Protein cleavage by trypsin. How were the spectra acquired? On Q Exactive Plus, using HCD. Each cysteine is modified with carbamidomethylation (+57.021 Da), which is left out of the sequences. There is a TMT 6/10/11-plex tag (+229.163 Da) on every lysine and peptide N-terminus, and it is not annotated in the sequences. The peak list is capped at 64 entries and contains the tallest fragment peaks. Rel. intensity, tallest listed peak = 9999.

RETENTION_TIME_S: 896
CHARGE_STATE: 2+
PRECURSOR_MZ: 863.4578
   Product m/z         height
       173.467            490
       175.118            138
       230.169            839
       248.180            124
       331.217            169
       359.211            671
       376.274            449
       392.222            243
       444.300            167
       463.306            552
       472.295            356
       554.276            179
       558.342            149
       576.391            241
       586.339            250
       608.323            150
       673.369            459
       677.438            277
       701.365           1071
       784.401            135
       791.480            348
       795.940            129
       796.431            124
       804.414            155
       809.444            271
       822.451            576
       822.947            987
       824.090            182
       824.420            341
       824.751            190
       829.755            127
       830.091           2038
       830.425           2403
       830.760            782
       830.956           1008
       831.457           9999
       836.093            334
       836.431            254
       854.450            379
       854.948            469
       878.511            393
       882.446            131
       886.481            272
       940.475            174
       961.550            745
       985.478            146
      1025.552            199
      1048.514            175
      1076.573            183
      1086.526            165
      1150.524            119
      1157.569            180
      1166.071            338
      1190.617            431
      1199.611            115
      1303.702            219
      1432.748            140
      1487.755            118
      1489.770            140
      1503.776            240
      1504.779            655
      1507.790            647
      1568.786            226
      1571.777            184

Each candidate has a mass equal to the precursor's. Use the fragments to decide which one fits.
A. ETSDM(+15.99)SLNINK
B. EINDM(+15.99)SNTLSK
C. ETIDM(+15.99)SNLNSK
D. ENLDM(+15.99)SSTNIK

Answer B: EINDM(+15.99)SNTLSK.

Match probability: 0.99
Explained peaks: 376.274 (y1); 463.306 (y2); 576.391 (y3); 677.438 (y4); 791.480 (y5); 878.511 (y6); 1025.552 (y7); 359.211 (b1); 472.295 (b2); 586.339 (b3); 701.365 (b4); 1150.524 (b8); 961.550 (y7-CH4SO); 1076.573 (y8-CH4SO); 1190.617 (y9-CH4SO); 1303.702 (y10-CH4SO); 784.401 (b5-CH4SO); 985.478 (b7-CH4SO); 1086.526 (b8-CH4SO); 1199.611 (b9-CH4SO); 331.217 (a1); 444.300 (a2); 558.342 (a3); 673.369 (a4); 831.457 (p-CH4SO++); 854.450 (p-H2O++); 854.948 (p-NH3++); 230.169 (intact tag)